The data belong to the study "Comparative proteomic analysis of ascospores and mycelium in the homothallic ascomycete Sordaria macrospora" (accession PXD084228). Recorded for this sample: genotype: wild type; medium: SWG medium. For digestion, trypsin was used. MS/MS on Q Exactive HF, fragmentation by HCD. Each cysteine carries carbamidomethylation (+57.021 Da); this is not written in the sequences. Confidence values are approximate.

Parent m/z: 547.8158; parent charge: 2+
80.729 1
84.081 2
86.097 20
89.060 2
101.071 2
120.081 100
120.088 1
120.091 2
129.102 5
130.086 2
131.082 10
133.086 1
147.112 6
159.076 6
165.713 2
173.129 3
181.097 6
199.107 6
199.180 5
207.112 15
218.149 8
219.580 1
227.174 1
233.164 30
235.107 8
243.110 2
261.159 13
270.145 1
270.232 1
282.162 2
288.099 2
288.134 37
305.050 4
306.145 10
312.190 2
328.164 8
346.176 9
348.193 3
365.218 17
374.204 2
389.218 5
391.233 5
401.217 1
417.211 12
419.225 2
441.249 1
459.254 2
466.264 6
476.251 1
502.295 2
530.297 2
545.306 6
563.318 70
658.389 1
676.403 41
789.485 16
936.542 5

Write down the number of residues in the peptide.
10 residues in total.

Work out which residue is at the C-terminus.
K, lysine.

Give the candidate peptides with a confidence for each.
ASFILPTFAK (prob. 99%)

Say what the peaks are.
Imm-K-NH3 at 84.081, Imm-L/I at 86.097, Imm-F at 120.081, y1-H2O at 129.102, y1-NH3 at 130.086, a2 at 131.082, y1 at 147.112, b2 at 159.076, internal PT-H2O at 181.097, internal PT at 199.107, internal IL-CO at 199.180, internal SF-CO at 207.112, y2 at 218.149, internal IL at 227.174, internal FI-CO at 233.164, internal SF at 235.107, internal FI at 261.159, y5++ at 282.162, b3-H2O at 288.134, b3 at 306.145, internal LPT at 312.190, internal PTF-H2O at 328.164, internal PTF at 346.176, y3-NH3 at 348.193, y3 at 365.218, a4 at 391.233, b4-H2O at 401.217, internal PTFA at 417.211, b4 at 419.225, y4 at 466.264, y5-H2O at 545.306, y5 at 563.318, y6-H2O at 658.389, y6 at 676.403, y7 at 789.485, y8 at 936.542

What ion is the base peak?
That peak, m/z 120.081, is Imm-F: the immonium ion of phenylalanine.